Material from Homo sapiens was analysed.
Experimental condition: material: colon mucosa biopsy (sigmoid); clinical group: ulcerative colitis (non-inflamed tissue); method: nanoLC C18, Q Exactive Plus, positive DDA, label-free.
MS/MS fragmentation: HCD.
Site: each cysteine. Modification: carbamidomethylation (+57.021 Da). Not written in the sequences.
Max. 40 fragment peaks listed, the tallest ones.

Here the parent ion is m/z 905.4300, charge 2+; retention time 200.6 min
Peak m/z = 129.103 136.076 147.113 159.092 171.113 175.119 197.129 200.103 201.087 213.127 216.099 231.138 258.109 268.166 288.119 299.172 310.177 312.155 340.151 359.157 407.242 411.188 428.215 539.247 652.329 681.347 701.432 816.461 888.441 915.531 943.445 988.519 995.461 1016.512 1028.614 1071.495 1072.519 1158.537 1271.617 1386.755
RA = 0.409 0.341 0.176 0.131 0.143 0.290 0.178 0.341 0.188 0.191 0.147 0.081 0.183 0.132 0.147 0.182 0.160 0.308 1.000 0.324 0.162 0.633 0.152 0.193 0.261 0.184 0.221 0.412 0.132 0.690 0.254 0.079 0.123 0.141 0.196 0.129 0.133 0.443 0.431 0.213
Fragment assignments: 147.11 (y1 +K), 310.18 (y2 +Y), 681.35 (y5 +EEL), 943.45 (y7 +FD), 1071.50 (y8 +Q), 1158.54 (y9 +S), 1271.62 (y10 +L), 340.15 (b3 +(-17.03)-QEV), 411.19 (b4 +A), 539.25 (b5 +Q), 652.33 (b6 +L), 129.10 (y1-H2O), 312.16 (a3), 171.11 (internal VA), 200.10 (internal AQ), 216.10 (internal SQ), 299.17 (internal VAQ), 428.22 (internal EVAQ), 136.08 (immonium Y)
First choice: (-17.03)-QEVAQLSQFDEELYK [very high]
Molecular formula: C81H120N18O29 | Theoretical neutral mass: 1808.8469 Da | Mass error: -0.8 ppm | Backbone bonds with an ion: 9 of 14 | Protein: Serine--tRNA ligase, cytoplasmic (SARS1, P49591) | Measured neutral mass: 1808.845 Da